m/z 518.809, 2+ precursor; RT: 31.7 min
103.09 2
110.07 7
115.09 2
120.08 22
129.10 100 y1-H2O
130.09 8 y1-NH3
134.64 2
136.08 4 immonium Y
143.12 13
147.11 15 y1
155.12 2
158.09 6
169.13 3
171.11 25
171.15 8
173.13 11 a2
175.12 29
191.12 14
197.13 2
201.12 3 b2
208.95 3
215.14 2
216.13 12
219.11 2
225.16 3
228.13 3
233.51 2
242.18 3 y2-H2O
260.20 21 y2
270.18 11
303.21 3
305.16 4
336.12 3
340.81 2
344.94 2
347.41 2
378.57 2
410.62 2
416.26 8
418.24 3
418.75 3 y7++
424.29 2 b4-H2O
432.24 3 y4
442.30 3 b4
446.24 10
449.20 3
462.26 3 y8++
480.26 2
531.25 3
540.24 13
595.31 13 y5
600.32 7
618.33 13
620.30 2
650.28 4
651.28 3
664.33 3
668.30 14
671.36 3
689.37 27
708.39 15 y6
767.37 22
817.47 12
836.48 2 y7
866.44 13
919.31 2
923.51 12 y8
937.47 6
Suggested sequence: ISKLYGDLK (prob. 0.90)
Mods: none
Calculated mass: 1035.5964 Da
Source protein: Succinate dehydrogenase [ubiquinone] flavoprotein subunit, mitochondrial (SDHA, P31040)
Taxon: Homo sapiens
Apparently also in the isolation window: VAVVQYSDR, charge 2, m/z 518.77; its peaks: 171.11 (b2), 175.12 (y1), 270.18 (b3), 540.24 (y4), 767.37 (y6), 866.44 (y7), 937.47 (y8)

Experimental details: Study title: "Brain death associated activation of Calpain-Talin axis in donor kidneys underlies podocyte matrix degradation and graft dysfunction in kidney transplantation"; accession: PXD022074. The sample analysed here came from Homo sapiens. Protein digestion was performed with trypsin. Acquisition was done on Q Exactive HF.